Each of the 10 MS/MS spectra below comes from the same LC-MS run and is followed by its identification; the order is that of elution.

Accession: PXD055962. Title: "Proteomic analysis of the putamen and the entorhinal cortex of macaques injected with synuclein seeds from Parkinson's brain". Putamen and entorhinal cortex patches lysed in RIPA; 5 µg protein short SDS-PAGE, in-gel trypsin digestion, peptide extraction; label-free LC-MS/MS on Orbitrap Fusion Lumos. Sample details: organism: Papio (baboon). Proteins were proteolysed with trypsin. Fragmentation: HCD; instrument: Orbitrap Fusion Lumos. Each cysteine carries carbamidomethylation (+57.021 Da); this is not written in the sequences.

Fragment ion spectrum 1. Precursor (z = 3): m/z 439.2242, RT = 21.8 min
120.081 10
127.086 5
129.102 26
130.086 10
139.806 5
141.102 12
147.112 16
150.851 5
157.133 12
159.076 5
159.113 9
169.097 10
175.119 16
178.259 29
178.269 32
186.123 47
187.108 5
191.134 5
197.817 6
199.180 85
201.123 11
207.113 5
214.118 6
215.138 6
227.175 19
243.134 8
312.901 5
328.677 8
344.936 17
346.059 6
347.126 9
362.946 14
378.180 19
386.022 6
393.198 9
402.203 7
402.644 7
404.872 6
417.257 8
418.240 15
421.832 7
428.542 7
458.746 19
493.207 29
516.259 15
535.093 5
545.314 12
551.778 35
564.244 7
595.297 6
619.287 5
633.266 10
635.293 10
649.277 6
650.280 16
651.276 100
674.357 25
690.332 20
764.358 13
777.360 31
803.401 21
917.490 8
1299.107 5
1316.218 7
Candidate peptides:
1) NVADLEEQNKR, probability 99%
Mods: none
Formula: C53H90N18O21
Explained intensity: 24%
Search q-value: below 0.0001
Marked peaks: y(1)+ 175.12; a(2)+ 186.12; b(2)+ 214.12; y(5)-H2O++ 328.68; y(6)-H2O++ 393.20; y(6)++ 402.20; y(3)+ 417.26; y(7)++ 458.75; y(8)++ 516.26; y(4)+ 545.31; y(9)++ 551.78; y(5)+ 674.36; y(6)+ 803.40

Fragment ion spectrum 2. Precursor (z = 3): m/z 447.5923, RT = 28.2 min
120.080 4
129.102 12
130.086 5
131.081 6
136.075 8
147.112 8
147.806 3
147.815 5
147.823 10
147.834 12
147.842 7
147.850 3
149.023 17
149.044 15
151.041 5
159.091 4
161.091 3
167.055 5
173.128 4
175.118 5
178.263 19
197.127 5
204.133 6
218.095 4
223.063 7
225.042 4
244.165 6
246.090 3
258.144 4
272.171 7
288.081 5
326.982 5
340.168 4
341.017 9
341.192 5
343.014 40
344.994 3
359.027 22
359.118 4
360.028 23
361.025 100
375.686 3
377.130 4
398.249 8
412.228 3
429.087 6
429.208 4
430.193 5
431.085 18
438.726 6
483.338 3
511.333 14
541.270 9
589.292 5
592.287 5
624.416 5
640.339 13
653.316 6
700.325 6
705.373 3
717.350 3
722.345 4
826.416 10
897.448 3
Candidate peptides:
1) RLQLIQGGQAEK, probability 90%
Mods: none
Formula: C57H101N19O18
Explained intensity: 13%
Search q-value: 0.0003
Marked peaks: y(1)-H2O+ 129.10; y(1)-NH3+ 130.09; y(1)+ 147.11; y(2)-H2O+ 258.14; b(3)+ 398.25; a(4)+ 483.34; b(4)+ 511.33; y(6)+ 589.29; b(5)+ 624.42; y(7)-NH3+ 700.33; y(7)+ 717.35

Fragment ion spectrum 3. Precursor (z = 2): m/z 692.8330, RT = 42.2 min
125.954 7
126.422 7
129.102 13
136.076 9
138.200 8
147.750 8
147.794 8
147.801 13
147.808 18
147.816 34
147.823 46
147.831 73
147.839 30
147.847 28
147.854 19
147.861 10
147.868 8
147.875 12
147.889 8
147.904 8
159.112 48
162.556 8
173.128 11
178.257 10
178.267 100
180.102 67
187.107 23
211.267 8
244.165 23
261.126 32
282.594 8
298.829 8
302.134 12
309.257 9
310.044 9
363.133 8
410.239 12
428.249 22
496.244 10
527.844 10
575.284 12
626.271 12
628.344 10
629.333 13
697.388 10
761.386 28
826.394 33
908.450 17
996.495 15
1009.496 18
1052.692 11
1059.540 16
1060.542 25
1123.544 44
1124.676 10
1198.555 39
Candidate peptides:
1) SVDSGISLDNSYK, probability 90%
Mods: none
Formula: C58H93N15O24
Explained intensity: 18%
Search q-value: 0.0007
Marked peaks: y(1)-H2O+ 129.10; imm Y 136.08; a(2)+ 159.11; b(2)+ 187.11; b(3)+ 302.13; y(5)+ 626.27; y(7)+ 826.39; y(9)+ 996.50; y(11)+ 1198.56

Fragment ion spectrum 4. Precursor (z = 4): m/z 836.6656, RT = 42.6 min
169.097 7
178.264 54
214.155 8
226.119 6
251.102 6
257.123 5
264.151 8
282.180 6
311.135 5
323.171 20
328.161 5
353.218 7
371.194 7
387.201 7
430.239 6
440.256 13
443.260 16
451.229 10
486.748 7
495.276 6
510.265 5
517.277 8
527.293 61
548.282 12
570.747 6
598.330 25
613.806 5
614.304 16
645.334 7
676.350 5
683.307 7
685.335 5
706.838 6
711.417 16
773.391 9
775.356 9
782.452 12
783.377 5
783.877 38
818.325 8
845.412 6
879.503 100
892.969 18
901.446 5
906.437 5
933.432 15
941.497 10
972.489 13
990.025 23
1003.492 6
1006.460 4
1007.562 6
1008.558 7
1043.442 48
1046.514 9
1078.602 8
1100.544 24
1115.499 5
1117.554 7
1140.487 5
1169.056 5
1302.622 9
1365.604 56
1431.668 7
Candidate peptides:
1) YSEATEHPGAPPQPPPPQQQQAQPALAPPSAR, probability 90%
Mods: none
Formula: C147H223N43O47
Explained intensity: 64%
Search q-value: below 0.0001
Marked peaks: int(AP) 169.10; int(PQ) 226.12; b(2)+ 251.10; int(QQ) 257.12; y(5)++ 264.15; int(PAL) 282.18; int(PPQ) 323.17; int(QQA) 328.16; int(PALA) 353.22; y(4)+ 430.24; y(9)++ 440.26; int(PPQQ) 451.23; y(10)-H2O++ 495.28; y(5)-NH3+ 510.27; int(PPQPP) 517.28; y(5)+ 527.29; int(PPPQQ) 548.28; b(11)++ 570.75; y(6)+ 598.33; int(PPPPQQ) 645.33; b(13)++ 683.31; y(7)+ 711.42; y(8)+ 782.45; b(7)+ 818.33; y(9)+ 879.50; y(17)++ 892.97; y(18)++ 941.50; y(19)++ 990.03; y(10)+ 1007.56; y(10)+ isotope 1008.56; b(10)+ 1043.44; y(11)+ 1078.60; b(11)+ 1140.49; b(22)++ 1169.06; b(13)+ 1365.60
Another precursor seems to contribute: LEQGQAIDDLM(ox)PAQK, charge 2, m/z 836.91; its peaks: b(3)+ 371.19; y(4)+ 443.26; y(8)+ 933.43; y(9)+ 1046.51; y(10)+ 1117.55

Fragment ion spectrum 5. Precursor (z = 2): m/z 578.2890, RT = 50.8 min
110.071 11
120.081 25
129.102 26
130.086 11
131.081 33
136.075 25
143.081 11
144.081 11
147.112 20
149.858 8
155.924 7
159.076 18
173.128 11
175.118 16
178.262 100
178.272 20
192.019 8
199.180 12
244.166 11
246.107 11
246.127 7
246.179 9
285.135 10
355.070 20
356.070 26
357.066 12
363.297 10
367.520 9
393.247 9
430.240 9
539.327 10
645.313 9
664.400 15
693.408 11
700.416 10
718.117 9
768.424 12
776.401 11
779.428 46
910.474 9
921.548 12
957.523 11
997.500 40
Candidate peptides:
1) SASMDSLAFVK, probability 99%
Mods: none
Formula: C50H82N12O17S
Explained intensity: 38%
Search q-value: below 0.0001
Marked peaks: imm F 120.08; y(1)-H2O+ 129.10; y(1)-NH3+ 130.09; a(2)+ 131.08; y(1)+ 147.11; b(2)+ 159.08; b(3)+ 246.11; y(2)+ 246.18; y(3)+ 393.25; y(6)+ 664.40; y(7)+ 779.43; y(8)+ 910.47; y(9)+ 997.50

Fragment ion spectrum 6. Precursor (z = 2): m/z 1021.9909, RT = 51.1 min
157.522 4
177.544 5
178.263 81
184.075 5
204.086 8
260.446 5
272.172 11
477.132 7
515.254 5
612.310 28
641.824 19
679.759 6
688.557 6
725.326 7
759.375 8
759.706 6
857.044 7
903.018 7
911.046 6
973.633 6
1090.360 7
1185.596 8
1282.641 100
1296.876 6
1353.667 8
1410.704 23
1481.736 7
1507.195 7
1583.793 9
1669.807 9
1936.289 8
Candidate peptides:
1) SAGSASTAGAPPSELFPGPGER, probability 90%
Mods: none
Formula: C87H135N25O32
Explained intensity: 50%
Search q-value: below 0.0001
Marked peaks: y(5)+ 515.25; y(6)+ 612.31; y(12)++ 641.82; y(7)+ 759.38; y(11)+ 1185.60; y(12)+ 1282.64; y(13)+ 1353.67; y(14)+ 1410.70; y(15)+ 1481.74; y(17)+ 1669.81

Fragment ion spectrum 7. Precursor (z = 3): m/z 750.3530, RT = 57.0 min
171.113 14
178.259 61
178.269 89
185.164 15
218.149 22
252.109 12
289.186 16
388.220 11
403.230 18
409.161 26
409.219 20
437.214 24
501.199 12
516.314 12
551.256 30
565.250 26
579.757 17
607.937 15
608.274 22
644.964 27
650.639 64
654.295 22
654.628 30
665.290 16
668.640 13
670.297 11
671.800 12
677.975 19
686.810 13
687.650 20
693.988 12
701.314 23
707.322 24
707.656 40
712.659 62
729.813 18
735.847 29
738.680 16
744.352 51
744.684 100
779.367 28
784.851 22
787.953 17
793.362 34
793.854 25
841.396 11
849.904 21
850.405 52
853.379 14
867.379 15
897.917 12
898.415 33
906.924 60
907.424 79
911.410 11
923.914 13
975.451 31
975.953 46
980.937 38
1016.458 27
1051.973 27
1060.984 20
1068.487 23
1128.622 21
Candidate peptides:
1) GLHWGQGNGGDHMSAPSLSAAAK, probability 85%
2) another sequence or form, probability 15%
Mods: none
Formula: C95H145N31O31S
Explained intensity: 26%
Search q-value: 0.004
Marked peaks: b(2)+ 171.11; y(2)+ 218.15; y(3)+ 289.19; b(13)-H2O++ 665.29; precursor-H2O+++ 744.35; precursor-NH3+++ 744.68; y(18)++ 849.90; b(8)+ 850.41; b(9)+ 907.42; b(20)++ 980.94; b(21)++ 1016.46; b(22)++ 1051.97

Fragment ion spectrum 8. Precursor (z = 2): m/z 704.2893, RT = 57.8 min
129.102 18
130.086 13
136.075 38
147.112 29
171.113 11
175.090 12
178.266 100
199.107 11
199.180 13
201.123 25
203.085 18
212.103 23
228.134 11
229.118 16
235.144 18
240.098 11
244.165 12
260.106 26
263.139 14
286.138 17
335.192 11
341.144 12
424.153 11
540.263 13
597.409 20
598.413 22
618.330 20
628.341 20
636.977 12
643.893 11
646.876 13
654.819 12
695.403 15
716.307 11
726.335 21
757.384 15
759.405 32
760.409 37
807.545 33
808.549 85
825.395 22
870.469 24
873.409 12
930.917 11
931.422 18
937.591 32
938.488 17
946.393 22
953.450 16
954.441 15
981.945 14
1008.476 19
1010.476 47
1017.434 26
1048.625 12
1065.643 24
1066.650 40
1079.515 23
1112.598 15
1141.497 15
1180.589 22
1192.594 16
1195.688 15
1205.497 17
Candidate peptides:
1) MAGMAFDFENM(ox)K, probability 90%
Mods: oxidation on M11
Formula: C60H90N14O19S3
Explained intensity: 14%
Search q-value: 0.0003
Marked peaks: y(1)-H2O+ 129.10; y(1)-NH3+ 130.09; y(1)+ 147.11; a(2)+ 175.09; b(2)+ 203.09; b(3)+ 260.11; y(7)+ 946.39; y(8)+ 1017.43; y(10)-CH4SO+ 1141.50; y(10)+ 1205.50

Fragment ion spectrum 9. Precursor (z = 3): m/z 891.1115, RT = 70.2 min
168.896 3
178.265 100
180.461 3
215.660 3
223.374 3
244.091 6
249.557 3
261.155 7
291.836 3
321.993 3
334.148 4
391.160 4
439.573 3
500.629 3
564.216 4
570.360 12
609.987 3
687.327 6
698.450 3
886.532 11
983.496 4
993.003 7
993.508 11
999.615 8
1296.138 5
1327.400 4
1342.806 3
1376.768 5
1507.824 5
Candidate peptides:
1) TTQENISFENMYDVLSTKPVLNK, probability 90%
Mods: none
Formula: C117H187N29O40S
Explained intensity: 33%
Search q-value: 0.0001
Marked peaks: y(2)+ 261.16; int(FEN) 391.16; y(5)+ 570.36; b(6)+ 687.33; y(6)+ 698.45; y(8)+ 886.53; y(17)++ 993.00; y(17)++ isotope 993.51; y(9)+ 999.62; y(12)+ 1376.77; y(13)+ 1507.82

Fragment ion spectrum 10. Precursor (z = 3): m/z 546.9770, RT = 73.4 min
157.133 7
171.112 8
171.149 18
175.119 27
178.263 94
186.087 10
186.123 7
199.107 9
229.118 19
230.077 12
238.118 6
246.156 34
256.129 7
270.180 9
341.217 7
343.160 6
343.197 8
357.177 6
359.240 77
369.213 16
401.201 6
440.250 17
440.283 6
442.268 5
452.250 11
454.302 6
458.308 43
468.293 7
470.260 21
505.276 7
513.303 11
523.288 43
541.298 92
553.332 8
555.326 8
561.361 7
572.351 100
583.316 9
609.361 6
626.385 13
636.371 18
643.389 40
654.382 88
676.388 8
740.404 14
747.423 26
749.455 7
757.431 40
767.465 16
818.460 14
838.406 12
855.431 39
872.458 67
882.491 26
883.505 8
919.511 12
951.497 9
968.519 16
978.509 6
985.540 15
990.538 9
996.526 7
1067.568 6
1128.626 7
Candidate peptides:
1) TPSALAILDNANVLAR, probability 99%
Mods: none
Formula: C71H123N21O23
Explained intensity: 77%
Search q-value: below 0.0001
Marked peaks: a(2)+ 171.11; y(1)+ 175.12; int(NA) 186.09; b(2)+ 199.11; int(LD) 229.12; int(DN) 230.08; int(PSA-H2O) 238.12; y(2)+ 246.16; int(PSA) 256.13; int(LDN) 343.16; int(SALA) 343.20; b(4)+ 357.18; y(3)+ 359.24; int(PSAL) 369.21; int(PSALA) 440.25; a(5)+ 442.27; b(5)-H2O+ 452.25; y(4)+ 458.31; b(5)+ 470.26; a(6)+ 513.30; b(6)-H2O+ 523.29; b(6)+ 541.30; int(PSALAI) 553.33; y(5)-NH3+ 555.33; y(5)+ 572.35; a(7)+ 626.39; b(7)-H2O+ 636.37; y(6)+ 643.39; b(7)+ 654.38; y(7)-NH3+ 740.40; b(8)-H2O+ 749.46; y(7)+ 757.43; b(8)+ 767.47; y(8)-NH3+ 855.43; y(8)+ 872.46; b(9)+ 882.49; y(9)-NH3+ 968.52; y(9)+ 985.54; b(10)+ 996.53; b(11)+ 1067.57